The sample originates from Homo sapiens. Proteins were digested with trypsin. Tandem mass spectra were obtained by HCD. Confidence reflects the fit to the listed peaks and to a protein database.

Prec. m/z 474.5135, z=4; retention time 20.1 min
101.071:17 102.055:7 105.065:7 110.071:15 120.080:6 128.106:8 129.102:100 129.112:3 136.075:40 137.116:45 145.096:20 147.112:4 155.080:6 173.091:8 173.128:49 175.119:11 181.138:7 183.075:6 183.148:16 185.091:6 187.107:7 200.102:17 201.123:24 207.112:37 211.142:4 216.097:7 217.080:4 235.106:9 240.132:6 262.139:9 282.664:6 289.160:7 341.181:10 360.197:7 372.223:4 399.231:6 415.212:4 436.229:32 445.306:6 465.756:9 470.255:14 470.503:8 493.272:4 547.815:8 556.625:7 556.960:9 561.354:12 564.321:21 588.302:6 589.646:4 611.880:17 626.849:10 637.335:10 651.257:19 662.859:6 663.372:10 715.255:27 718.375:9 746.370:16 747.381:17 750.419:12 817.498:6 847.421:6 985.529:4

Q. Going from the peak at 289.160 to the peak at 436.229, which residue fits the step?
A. Gap of 147.069 observed, consistent with residue mass 147.068 for phenylalanine (F).

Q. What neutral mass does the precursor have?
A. 1894.025 Da, found by subtracting 1.00728 from the m/z and multiplying the difference by 4.

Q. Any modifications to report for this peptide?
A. No modification to report.

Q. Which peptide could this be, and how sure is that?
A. KVSQQTEKTTTVKFNR, probability 99%

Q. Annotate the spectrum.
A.
  101.071 Q immonium
  102.055 E immonium
  120.080 F immonium
  129.112 R immonium
  175.119 y1
  211.142 b2-17
  282.664 y4^2+
  289.160 y2
  436.229 y3
  470.255 p-17^4+
  470.503 p-17^4+ isotope
  547.815 y9^2+
  556.625 y14^3+
  556.960 y14^3+ isotope
  564.321 y4
  589.646 y15^3+
  662.859 y11^2+
  718.375 y12-17^2+

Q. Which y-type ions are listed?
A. y1, y2, y3, y4, y9, y11, y14 and y15.

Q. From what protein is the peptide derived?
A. Programmed cell death protein 5 (PDCD5, O14737), residues 98 to 113.

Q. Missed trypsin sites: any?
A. Missed cleavages: 3; C-terminal to K1, K8 and K13.

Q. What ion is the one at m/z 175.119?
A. Peak at m/z 175.119, assigned y1: the last residue (R), charge 1+.